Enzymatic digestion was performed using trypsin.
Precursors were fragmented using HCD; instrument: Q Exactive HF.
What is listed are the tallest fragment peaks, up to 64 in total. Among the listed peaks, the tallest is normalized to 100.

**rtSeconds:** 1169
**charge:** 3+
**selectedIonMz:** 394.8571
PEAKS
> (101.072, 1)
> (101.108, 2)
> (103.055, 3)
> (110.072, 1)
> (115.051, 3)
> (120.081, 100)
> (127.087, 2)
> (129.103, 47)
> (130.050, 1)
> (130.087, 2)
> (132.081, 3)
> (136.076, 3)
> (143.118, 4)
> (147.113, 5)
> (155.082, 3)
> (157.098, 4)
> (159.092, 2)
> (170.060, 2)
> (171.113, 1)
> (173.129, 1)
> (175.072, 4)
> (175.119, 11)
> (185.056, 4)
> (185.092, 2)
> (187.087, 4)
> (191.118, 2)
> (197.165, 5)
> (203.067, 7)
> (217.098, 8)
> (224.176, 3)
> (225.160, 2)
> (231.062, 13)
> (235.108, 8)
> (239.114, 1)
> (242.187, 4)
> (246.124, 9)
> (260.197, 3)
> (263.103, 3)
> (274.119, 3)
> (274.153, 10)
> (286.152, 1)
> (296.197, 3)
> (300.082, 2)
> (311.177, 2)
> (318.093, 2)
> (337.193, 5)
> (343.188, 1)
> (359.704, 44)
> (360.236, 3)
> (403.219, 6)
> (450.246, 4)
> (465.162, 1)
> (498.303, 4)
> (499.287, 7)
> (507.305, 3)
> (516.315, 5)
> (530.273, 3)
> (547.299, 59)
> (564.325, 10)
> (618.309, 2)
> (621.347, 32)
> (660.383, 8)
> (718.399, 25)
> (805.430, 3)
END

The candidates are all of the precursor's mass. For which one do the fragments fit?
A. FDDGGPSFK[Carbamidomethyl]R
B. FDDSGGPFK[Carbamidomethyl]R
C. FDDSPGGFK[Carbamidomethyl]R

FDDSPGGFK[Carbamidomethyl]R (C). Matched b and y ions by option: 6 for A, 9 for B and 12 for C.

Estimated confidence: 90%
Matched peaks: 115.05 [internal GG], 120.08 [Imm-F], 127.09 [internal PG-CO], 155.08 [internal PG], 157.10 [internal SP-CO], 175.07 [internal DS-CO], 175.12 [y1], 185.06 [internal DS-H2O], 185.09 [internal SP], 203.07 [internal DS], 231.06 [internal DD], 235.11 [a2], 263.10 [b2], 274.15 [y4-NH3++], 300.08 [internal DDS-H2O], 311.18 [y5++], 318.09 [internal DDS], 359.70 [y6++], 360.24 [y2], 403.22 [y7++], 465.16 [b4], 507.31 [y3], 547.30 [y4-NH3], 564.33 [y4], 621.35 [y5], 718.40 [y6], 805.43 [y7]